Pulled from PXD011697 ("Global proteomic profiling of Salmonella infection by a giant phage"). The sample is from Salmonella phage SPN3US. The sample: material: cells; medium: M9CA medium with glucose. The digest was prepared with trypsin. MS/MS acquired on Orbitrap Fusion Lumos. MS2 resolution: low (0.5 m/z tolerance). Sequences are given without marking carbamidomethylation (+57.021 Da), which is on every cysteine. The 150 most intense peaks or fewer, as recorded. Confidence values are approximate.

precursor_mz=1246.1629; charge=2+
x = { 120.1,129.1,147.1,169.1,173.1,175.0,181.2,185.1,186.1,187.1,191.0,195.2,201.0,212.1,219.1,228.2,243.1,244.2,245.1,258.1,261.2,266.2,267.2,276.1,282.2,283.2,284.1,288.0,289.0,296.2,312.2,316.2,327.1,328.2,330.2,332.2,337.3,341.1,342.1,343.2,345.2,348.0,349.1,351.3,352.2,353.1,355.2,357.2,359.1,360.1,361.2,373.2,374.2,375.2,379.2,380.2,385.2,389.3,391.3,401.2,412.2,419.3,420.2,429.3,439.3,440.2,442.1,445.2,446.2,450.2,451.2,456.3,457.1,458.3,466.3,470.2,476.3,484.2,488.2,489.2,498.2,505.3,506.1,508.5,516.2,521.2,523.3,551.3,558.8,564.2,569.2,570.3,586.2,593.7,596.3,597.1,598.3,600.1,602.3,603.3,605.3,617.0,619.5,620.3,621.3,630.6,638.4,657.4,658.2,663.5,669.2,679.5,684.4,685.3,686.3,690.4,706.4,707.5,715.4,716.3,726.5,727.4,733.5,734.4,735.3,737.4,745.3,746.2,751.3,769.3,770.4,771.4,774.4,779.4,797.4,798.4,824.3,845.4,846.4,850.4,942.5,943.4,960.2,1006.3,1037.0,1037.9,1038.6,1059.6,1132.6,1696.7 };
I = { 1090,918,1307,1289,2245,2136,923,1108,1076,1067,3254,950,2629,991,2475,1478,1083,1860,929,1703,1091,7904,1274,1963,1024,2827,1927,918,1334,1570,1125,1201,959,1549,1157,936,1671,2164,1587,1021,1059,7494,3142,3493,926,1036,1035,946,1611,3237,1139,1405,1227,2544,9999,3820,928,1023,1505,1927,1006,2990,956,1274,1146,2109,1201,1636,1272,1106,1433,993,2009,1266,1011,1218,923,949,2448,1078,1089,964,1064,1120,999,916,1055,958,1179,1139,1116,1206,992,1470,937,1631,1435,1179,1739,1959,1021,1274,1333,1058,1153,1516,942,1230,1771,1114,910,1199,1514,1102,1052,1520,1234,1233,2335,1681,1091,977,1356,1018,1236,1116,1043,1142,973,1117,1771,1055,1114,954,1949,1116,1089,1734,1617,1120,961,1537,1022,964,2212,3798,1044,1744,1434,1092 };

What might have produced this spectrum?
SIM[Oxidation]APPALPTLYYDQVLNLVEK (98%)

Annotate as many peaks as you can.
y1 147.1
y2 276.1
y3 375.2
y4 488.2
y5 602.3
y6 715.4
y8 942.5
y18^2+ 1037.0
b2 201.0
b3 348.0
b4 419.3
b5 516.2
b7 684.4
b8 797.4
y1-H2O 129.1
y2-H2O 258.1
y3-H2O 357.2
y4-H2O 470.2
b3-H2O 330.2
b4-H2O 401.2
b5-H2O 498.2
b8-H2O 779.4
a2 173.1
a8 769.3
b4 isotope 420.2
y4 isotope 489.2
b8 isotope 798.4

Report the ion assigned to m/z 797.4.
The peak at m/z 797.4 comes from b8, that is, the first 8 residues (SIMAPPAL), charge 1+.